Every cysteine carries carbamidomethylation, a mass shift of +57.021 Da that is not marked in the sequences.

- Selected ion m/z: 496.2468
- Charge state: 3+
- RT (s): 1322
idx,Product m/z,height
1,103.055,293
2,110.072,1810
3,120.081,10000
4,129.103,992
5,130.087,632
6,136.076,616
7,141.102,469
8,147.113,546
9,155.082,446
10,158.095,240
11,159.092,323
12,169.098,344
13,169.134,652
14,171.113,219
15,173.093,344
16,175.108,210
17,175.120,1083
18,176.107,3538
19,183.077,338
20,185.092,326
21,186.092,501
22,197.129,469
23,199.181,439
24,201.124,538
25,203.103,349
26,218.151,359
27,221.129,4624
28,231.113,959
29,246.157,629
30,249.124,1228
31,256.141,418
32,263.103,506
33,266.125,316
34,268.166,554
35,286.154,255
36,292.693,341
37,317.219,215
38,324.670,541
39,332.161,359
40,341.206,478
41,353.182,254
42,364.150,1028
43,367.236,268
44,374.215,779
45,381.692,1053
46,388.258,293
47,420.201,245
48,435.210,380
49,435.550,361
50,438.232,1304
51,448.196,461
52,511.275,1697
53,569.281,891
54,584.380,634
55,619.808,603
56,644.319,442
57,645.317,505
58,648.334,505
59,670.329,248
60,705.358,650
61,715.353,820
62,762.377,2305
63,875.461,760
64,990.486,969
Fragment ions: {"y1+": 175.120, "y2+": 246.157, "y3+": 374.215, "y4+": 511.275, "y4++": 256.141, "y5+": 648.334, "y5++": 324.670, "y6+": 705.358, "y6++": 353.182, "y7+": 762.377, "y7++": 381.692, "y8+": 875.461, "y8++": 438.232, "y9+": 990.486, "y10++": 569.281, "y11++": 619.808, "y12++": 670.329, "b2+": 249.124, "y1-NH3+": 158.095, "b2-H2O+": 231.113, "b3-H2O+": 332.161, "a2+": 221.129, "internal-LG": 171.113, "internal-TT-CO": 175.108, "internal-TT-H2O": 185.092, "internal-TT": 203.103, "internal-FD": 263.103, "internal-HQ": 266.125, "internal-TFD": 364.150, "immonium H": 110.072, "immonium F": 120.081}
Leading candidate: FTTFDLGGHHQAR
P(correct): 99%
Explained intensity: 67%
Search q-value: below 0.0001
Residues whose order the peaks leave open: none

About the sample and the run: Enzymatic digestion was performed using trypsin. The data come from Q Exactive HF.